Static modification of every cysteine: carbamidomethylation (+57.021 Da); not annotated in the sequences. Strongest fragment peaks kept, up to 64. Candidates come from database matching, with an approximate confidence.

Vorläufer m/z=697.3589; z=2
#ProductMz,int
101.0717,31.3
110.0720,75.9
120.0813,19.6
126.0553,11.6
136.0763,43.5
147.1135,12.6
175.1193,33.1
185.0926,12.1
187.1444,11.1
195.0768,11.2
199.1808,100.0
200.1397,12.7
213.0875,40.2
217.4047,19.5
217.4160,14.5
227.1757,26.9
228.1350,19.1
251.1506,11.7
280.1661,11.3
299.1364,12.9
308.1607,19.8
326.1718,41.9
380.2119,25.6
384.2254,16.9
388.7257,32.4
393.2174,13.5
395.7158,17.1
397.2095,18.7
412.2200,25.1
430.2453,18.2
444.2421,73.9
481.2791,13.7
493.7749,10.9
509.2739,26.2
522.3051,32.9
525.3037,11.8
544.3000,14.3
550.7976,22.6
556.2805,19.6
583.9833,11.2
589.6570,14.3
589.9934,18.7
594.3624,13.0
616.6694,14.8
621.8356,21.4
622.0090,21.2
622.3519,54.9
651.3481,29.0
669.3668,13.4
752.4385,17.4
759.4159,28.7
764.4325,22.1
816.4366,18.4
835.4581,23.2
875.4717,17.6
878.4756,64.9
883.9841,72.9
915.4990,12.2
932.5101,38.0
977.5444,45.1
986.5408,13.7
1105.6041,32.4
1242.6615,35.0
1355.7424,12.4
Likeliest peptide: ETLAYFIYM[+15.9949]VK
Estimated confidence: 90%
Also possible: none
Mass error: +2.4 ppm | Matched intensity: 17% | Species: Homo sapiens | Precursor neutral mass: 1392.703 Da | Order taken from the database: E1-Y5, M9-V10
Annotation: 147.1135 -> y1 | 393.2174 -> y3 | 556.2805 -> y4 | 669.3668 -> y5 | 816.4366 -> y6 | 752.4385 -> y6-CH4SO | 915.4990 -> y7-CH4SO | 986.5408 -> y8-CH4SO | 213.0875 -> b2-H2O | 326.1718 -> b3-H2O | 397.2095 -> b4-H2O | 120.0813 -> immonium F | 136.0763 -> immonium Y
Probably co-isolated: IIPPGSGIIHQVNLEYLAR (3+, m/z 697.40): 175.1193 -> y1 | 227.1757 -> b2 | 522.3051 -> y4 | 651.3481 -> y5 | 764.4325 -> y6 | 878.4756 -> y7 | 977.5444 -> y8 | 1105.6041 -> y9 | 1242.6615 -> y10 | 1355.7424 -> y11

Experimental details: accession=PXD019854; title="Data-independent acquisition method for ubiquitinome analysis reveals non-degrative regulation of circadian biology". The sample material stems from Homo sapiens. Sample details: strain: U2OS; material: cells; treatment: MG132 (proteasome inhibitor); dose: 10 µM; time: 4 h; medium: DMEM with 10% fetal bovine serum; extract: diGly (K-ε-GG) antibody enrichment; fraction: pool P1. The proteins underwent trypsin digestion. Acquisition details: instrument Q Exactive, fragmentation HCD.